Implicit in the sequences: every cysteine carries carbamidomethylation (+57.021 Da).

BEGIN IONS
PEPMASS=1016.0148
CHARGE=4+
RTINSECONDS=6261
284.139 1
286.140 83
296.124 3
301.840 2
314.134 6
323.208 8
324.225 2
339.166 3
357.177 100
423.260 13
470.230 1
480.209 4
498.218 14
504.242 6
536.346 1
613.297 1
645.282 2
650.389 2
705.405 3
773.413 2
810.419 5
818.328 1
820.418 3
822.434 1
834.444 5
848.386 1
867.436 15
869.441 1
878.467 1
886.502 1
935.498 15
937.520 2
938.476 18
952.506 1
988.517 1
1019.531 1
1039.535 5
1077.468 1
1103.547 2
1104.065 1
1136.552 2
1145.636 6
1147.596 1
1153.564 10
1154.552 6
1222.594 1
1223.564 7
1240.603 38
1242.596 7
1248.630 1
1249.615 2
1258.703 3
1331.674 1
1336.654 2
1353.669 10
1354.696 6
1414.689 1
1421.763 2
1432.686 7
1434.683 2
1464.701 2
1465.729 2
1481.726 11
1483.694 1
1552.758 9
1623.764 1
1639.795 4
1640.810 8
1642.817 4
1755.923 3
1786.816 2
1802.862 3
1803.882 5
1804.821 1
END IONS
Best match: [Acetyl]-GSVAFPSPSEPPKPWVETPLIYSAQLSNTAGCNIYLK
Conf.: 99%
Close rivals: n/a
Modified residues: acetylation on the N-terminus; Chemical formula: C186H282N44O56S; Calculated monoisotopic mass: 4060.0292 Da; Error: +0.2 ppm; Intensity explained: 78%; Precursor neutral mass: 4060.030 Da; Order not fixed by the main ion series: G1-V3, P6-P11, P12-I21, Y35-K37
Marked peaks: PW internal 284.139; b3 286.140; PSE-H2O internal 296.124; PSE internal 314.134; PPK internal 323.208; PLI internal 324.225; b4-H2O 339.166; b4 357.177; y3 423.260; PSPSE internal 498.218; b5 504.242; y4 536.346; PWVET internal 613.297; y5 650.389; PPKPWV internal 705.405; y6 810.419; y15++ 820.418; y7 867.436; y8 938.476; y26+++ 988.517; y9 1039.535; y10-NH3 1136.552; y10 1153.564; y11-H2O 1222.594; y11-NH3 1223.564; y11 1240.603; y12-NH3 1336.654; y12 1353.669; b25++ 1354.696; y13-NH3 1464.701; y13 1481.726; y14 1552.758; y15 1639.795; y16 1802.862

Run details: The sample is from Sordaria macrospora. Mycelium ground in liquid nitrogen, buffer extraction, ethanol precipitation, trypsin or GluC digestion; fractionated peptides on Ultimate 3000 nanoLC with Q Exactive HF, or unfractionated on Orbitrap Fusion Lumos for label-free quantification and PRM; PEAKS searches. Conditions of this sample: strain: R19027 (wild type); genotype: wild type; genome: PRJNA391581; material: mycelium; time: 7 days; medium: BMM liquid medium; method: trypsin digestion, pH 8. Digestion: trypsin.